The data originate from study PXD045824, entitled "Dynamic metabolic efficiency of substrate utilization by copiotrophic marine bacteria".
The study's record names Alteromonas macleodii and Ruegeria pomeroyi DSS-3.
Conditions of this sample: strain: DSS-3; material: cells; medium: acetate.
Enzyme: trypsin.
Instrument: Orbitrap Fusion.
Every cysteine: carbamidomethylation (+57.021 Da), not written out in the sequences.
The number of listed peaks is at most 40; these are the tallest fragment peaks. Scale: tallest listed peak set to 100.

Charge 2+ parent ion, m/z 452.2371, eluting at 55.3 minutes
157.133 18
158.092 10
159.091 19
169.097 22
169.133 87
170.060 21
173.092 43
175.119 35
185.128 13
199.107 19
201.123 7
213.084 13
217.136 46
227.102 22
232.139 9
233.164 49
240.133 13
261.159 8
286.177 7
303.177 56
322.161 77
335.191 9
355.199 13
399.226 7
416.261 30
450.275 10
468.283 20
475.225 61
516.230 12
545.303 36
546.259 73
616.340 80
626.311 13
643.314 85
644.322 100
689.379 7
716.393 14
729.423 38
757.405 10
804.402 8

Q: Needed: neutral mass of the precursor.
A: 902.460 Da, where the mass equals 2 times (m/z − 1.00728).

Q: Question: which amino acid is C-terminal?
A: Arginine [R].

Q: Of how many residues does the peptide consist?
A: It contains 9 residues.

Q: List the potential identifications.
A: {"LFPAGDAGR": "99%"}

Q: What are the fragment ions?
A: 175.119 is y1, 232.139 is y2, 303.177 is y3, 475.225 is y5, 546.259 is y6, 643.314 is y7, 322.161 is y7(2+), 261.159 is b2, 158.092 is y1-NH3, 233.164 is a2

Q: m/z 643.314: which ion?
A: For m/z 643.314, the assignment is y7: the last 7 residues (PAGDAGR), charge 1+.

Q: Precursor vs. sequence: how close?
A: The mass error is -1.5 ppm, as the calculated m/z is 452.2378.